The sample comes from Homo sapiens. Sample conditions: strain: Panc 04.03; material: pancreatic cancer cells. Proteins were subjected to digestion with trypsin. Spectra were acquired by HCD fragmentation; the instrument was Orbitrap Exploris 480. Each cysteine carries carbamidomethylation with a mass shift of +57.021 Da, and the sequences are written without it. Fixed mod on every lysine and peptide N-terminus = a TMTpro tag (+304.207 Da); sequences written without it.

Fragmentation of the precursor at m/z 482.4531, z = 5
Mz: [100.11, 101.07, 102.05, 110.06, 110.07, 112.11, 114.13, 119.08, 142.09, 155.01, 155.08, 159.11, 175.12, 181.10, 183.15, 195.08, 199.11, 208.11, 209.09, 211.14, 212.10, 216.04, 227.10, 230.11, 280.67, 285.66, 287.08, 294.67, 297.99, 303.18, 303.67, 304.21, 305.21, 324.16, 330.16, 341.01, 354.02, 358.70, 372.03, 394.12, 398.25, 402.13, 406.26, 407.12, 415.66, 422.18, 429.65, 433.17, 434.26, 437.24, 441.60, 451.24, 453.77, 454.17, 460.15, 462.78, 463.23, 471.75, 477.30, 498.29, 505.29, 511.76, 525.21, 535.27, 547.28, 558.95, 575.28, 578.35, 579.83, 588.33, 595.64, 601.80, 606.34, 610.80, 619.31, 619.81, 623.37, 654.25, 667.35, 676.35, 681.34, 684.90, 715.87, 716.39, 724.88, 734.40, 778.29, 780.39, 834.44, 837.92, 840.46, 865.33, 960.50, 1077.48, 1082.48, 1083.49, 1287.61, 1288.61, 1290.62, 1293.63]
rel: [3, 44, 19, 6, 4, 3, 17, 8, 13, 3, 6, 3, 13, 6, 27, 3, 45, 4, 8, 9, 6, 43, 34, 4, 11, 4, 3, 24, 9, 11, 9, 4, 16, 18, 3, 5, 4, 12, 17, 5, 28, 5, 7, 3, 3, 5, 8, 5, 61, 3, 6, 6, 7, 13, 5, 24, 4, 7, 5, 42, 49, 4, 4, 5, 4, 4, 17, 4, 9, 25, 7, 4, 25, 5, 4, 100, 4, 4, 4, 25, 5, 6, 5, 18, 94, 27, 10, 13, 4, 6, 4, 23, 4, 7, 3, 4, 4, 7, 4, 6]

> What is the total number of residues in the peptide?
15 residues in total.

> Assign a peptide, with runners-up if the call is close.
EATQPEPIY(+79.97)AESTKR
Confidence: 99%
Not ruled out: nothing close

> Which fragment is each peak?
Q immonium 101.07; E immonium 102.05; y1 175.12; int. PI-CO 183.15; int. PE-CO 199.11; int. PE-H2O 209.09; int. PI 211.14; int. TQ-H2O 212.10; Y(ph) immonium 216.04; int. PE 227.10; int. TQ 230.11; y2^2 304.21; whole tag 305.21; int. PEP 324.16; y4^2 398.25; a1 406.26; b1 434.26; int. PEPI 437.24; y8^3 451.24; y5-H2O^2 453.77; int. PIY(+79.97) 454.17; y5^2 462.78; a2 477.30; y6^2 498.29; b2 505.29; int. PIY(+79.97)A 525.21; y11^3 558.95; a3 578.35; b3-H2O 588.33; b3 606.34; y7-H2O^2 610.80; y7^2 619.81; int. PIY(+79.97)AE 654.25; y8-H2O^2 667.35; y8^2 676.35; y9-H2O^2 715.87; b4-H2O 716.39; y9^2 724.88; b4 734.40; y10-H2O^2 780.39; y11^2 837.92; b6 960.50

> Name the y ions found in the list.
y1, y2, y4, y5, y6, y7, y8, y9 and y11.

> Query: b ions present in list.
b1, b2, b3, b4 and b6.